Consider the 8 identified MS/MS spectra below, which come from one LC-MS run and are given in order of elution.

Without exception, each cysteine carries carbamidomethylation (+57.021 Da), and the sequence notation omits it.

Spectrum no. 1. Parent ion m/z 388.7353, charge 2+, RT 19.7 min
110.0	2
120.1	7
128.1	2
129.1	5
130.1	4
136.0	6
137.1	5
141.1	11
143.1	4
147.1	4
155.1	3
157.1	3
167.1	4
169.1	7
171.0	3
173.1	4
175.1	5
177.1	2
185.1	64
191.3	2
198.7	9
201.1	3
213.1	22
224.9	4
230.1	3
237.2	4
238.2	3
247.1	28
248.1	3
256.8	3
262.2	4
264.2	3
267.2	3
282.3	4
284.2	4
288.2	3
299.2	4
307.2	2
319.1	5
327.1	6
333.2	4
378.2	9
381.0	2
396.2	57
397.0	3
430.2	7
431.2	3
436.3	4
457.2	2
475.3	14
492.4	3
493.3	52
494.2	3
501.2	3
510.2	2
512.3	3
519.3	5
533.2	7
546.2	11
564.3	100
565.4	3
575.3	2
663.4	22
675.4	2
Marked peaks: 299.2 y(3), 396.2 y(4), 198.7 y(4)++, 493.3 y(5), 247.1 y(5)++, 564.3 y(6), 663.4 y(7), 213.1 b(2), 284.2 b(3), 378.2 y(4)-H2O, 475.3 y(5)-H2O, 185.1 y(1) or a(2), 494.2 y(5) isotope, 565.4 y(6) isotope
Likeliest peptide: IVAPPGGR[Label:13C(6)15N(4)] (0.99)
Calculated monoisotopic mass: 775.4580 Da

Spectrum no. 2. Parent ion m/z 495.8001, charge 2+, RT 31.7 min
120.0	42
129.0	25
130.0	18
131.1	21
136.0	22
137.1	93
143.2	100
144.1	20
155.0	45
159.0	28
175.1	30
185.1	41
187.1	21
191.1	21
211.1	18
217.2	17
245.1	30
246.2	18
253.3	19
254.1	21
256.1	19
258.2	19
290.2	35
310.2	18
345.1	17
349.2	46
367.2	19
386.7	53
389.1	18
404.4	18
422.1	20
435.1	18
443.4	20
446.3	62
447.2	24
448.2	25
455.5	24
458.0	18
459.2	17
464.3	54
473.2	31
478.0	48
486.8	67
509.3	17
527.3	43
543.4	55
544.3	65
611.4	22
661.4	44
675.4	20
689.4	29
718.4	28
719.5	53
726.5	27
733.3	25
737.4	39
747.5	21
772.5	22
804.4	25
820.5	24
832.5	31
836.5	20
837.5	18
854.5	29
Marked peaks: 155.0 y(1), 254.1 y(2), 367.2 y(3), 464.3 y(4), 611.4 y(5), 726.5 y(6), 854.5 y(7), 527.3 b(4), 737.4 b(6), 836.5 b(7), 137.1 y(1)-H2O, 349.2 y(3)-H2O, 509.3 b(4)-H2O, 486.8 precursor-H2O++, 120.0 immonium F
Likeliest peptide: K[Label:13C(6)15N(2)]QDFPLVK[Label:13C(6)15N(2)] (0.99)
Calculated monoisotopic mass: 989.5881 Da

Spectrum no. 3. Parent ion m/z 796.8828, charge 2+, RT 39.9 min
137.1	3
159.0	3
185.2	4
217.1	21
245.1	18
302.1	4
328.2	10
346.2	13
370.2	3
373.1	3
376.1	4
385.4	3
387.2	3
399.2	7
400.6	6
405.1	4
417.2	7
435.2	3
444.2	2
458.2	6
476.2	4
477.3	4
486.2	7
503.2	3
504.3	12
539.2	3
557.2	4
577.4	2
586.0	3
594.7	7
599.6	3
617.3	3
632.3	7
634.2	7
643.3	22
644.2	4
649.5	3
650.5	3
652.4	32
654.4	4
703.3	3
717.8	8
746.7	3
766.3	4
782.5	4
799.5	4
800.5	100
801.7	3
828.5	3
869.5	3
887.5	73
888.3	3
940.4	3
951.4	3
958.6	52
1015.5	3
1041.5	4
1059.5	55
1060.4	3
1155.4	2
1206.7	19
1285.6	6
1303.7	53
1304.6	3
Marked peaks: 185.2 y(1), 458.2 y(4), 632.3 y(6), 703.3 y(7), 800.5 y(8), 887.5 y(9), 444.2 y(9)++, 958.6 y(10), 1059.5 y(11), 1206.7 y(12), 1303.7 y(13), 652.4 y(13)++, 717.8 y(14)++, 159.0 b(2), 387.2 b(4), 782.5 y(8)-H2O, 869.5 y(9)-H2O, 940.4 y(10)-H2O, 1041.5 y(11)-H2O, 1285.6 y(13)-H2O, 643.3 y(13)-H2O++, 617.3 b(6)-H2O, 888.3 y(9) isotope, 1060.4 y(11) isotope, 1304.6 y(13) isotope
Likeliest peptide: SAMPFTASPASSTTAR[Label:13C(6)15N(4)] (0.99)
Calculated monoisotopic mass: 1591.7540 Da

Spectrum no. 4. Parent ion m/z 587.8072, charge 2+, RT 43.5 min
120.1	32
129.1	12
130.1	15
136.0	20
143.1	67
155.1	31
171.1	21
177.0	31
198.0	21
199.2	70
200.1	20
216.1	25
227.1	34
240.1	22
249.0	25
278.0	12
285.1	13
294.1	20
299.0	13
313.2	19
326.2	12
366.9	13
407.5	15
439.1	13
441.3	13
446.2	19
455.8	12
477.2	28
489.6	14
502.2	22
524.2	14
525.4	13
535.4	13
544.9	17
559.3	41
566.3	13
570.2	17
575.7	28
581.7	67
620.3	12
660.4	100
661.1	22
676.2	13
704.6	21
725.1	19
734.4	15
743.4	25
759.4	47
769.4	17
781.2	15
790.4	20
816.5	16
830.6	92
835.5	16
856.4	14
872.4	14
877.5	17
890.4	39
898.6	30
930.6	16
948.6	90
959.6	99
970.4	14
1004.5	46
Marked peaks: 446.2 y(3), 559.3 y(4), 660.4 y(5), 759.4 y(6), 830.6 y(7), 959.6 y(8), 216.1 b(2), 198.0 b(2)-H2O, 199.2 b(2)-NH3, 120.1 immonium F
Likeliest peptide: NTEAVTLNFR[Label:13C(6)15N(4)] (0.99)
Calculated monoisotopic mass: 1173.6018 Da

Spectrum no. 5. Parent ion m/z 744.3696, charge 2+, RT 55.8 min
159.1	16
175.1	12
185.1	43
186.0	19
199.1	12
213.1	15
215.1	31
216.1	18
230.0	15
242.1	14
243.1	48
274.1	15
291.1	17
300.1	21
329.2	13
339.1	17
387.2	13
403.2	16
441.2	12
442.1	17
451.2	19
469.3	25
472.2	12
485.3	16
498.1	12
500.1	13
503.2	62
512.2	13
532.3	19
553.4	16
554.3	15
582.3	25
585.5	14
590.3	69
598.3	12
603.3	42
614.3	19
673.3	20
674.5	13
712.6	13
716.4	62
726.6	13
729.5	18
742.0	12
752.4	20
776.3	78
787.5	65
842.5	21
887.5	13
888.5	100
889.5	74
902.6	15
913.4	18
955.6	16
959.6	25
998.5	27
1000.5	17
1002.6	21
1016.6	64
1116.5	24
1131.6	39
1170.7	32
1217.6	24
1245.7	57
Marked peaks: 185.1 y(1), 403.2 y(3), 532.3 y(4), 603.3 y(5), 716.4 y(6), 787.5 y(7), 888.5 y(8), 959.6 y(9), 1016.6 y(10), 1131.6 y(11), 1245.7 y(12), 243.1 b(2), 472.2 b(4), 998.5 y(10)-H2O, 512.2 b(5)-NH3, 582.3 b(6)-H2O, 215.1 a(2), 329.2 a(3), 673.3 a(7)
Likeliest peptide: LENDGATALAEAFR[Label:13C(6)15N(4)] (0.99)
Calculated monoisotopic mass: 1486.7291 Da

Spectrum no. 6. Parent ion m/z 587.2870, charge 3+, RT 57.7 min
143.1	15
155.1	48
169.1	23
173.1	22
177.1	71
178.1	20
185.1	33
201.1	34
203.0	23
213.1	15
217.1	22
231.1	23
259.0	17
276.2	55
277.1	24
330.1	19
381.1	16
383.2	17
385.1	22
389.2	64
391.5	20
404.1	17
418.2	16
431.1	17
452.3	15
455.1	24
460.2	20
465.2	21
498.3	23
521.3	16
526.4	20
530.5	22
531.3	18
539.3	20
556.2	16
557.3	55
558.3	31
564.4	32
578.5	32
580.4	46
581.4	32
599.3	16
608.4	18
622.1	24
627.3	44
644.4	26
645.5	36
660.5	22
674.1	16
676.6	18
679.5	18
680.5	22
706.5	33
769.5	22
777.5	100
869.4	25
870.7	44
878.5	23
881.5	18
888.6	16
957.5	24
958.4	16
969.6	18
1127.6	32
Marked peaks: 155.1 y(1), 452.3 y(4), 680.5 y(6), 777.5 y(7), 389.2 y(7)++, 878.5 y(8), 201.1 b(2), 330.1 b(3), 622.1 b(5), 769.5 b(6), 564.4 y(5)-NH3, 173.1 a(2)
Likeliest peptide: AEEYEFLTPVEEAPK[Label:13C(6)15N(2)] (0.99)
Calculated monoisotopic mass: 1758.8443 Da

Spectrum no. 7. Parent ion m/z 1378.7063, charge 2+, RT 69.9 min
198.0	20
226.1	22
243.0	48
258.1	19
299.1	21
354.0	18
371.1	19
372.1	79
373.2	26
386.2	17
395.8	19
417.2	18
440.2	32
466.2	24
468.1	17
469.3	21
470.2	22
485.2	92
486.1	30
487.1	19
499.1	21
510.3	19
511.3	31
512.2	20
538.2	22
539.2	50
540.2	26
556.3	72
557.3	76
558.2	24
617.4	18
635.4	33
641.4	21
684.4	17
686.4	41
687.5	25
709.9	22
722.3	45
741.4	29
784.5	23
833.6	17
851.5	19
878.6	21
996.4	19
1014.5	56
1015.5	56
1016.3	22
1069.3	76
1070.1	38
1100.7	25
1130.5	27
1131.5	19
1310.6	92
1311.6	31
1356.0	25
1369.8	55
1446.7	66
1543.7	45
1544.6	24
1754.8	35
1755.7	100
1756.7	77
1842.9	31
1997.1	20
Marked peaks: 470.2 y(4), 557.3 y(5), 1446.7 y(13), 784.5 b(6), 1310.6 b(11), 684.4 b(12)++, 1100.7 b(19)++, 1369.8 precursor-H2O++, 558.2 y(5) isotope, 1311.6 b(11) isotope
Likeliest peptide: R[Label:13C(6)15N(4)]NDFQLIGIQDGYLSLLQDSGEVR[Label:13C(6)15N(4)] (0.90)
Calculated monoisotopic mass: 2755.4044 Da

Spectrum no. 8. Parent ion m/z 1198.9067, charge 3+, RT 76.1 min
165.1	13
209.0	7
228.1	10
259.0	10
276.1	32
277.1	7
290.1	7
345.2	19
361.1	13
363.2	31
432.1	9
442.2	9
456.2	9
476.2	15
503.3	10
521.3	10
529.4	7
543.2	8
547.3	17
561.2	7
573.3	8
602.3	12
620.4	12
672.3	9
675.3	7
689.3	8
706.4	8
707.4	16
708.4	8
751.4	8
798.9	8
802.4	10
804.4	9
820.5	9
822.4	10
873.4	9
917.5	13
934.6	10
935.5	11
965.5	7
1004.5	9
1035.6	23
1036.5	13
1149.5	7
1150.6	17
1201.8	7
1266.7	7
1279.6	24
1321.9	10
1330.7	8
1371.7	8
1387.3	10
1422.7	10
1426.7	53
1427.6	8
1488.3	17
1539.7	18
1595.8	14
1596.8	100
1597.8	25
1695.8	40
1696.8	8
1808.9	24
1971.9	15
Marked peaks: 476.2 y(4), 547.3 y(5), 707.4 y(6), 820.5 y(7), 934.6 y(8), 1035.6 y(9), 1150.6 y(10), 1279.6 y(11), 1426.7 y(12), 1539.7 y(13), 1596.8 y(14), 798.9 y(14)++, 1695.8 y(15), 1808.9 y(16), 1971.9 y(17), 1266.7 y(22)++, 1330.7 y(23)++, 1387.3 y(24)++, 1422.7 y(25)++, 1488.3 y(26)++, 276.1 b(2), 521.3 b(5), 620.4 b(6), 751.4 b(7), 822.4 b(8), 935.5 b(9), 209.0 y(2)-NH3, 529.4 y(5)-H2O, 689.3 y(6)-H2O, 259.0 b(2)-NH3, 432.1 b(4)-H2O, 503.3 b(5)-H2O, 602.3 b(6)-H2O, 804.4 b(8)-H2O, 1149.5 b(21)-H2O++, 345.2 b(3)-H2O or y(3)-H2O, 363.2 y(3) or b(3), 917.5 b(9)-H2O or y(8)-NH3, 708.4 y(6) isotope, 1036.5 y(9) isotope, 1427.6 y(12) isotope, 1597.8 y(14) isotope, 1696.8 y(15) isotope
Likeliest peptide: FQSSAVMALQEACEAYLVGLFEDTNLCAIHAK[Label:13C(6)15N(2)] (0.99)
Calculated monoisotopic mass: 3593.7084 Da

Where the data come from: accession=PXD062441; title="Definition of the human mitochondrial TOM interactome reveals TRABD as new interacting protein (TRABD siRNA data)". Derived from Homo sapiens. Sample details: strain: HEK293 Flp-In T-REx; material: whole cell lysate; medium: SILAC DMEM high glucose with 10% dialyzed FBS; time: 72 h after siRNA transfection; silac mix: TRABD siRNA versus non-targeting siRNA. Proteolysis: trypsin. Run on Orbitrap Ascend, fragmented with HCD. Fragment tolerance: 0.5 m/z.